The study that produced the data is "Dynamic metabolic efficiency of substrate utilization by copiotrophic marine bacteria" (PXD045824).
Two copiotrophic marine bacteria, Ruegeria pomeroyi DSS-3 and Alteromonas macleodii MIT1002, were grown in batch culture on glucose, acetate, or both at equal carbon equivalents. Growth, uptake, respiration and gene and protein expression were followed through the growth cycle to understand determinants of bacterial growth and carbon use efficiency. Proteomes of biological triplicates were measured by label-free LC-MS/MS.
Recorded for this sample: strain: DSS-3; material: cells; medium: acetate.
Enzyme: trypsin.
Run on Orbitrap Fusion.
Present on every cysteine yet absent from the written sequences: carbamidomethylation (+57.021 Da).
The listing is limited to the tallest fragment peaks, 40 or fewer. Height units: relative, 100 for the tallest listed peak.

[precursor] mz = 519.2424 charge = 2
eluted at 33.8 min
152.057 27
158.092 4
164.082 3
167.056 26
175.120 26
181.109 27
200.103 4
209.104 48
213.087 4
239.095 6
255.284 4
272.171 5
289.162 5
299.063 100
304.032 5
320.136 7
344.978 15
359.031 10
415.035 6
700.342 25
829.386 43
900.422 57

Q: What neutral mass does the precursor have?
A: 1036.470 Da, where the mass equals 2 times (m/z − 1.00728).

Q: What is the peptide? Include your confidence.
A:
  HAEYYAQR, 99%

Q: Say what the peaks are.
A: 158.09 -> y1-NH3; 175.12 -> y1; 181.11 -> a2; 200.10 -> int AQ; 209.10 -> b2; 320.14 -> b3-H2O; 700.34 -> y5; 829.39 -> y6; 900.42 -> y7

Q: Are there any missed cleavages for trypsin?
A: None.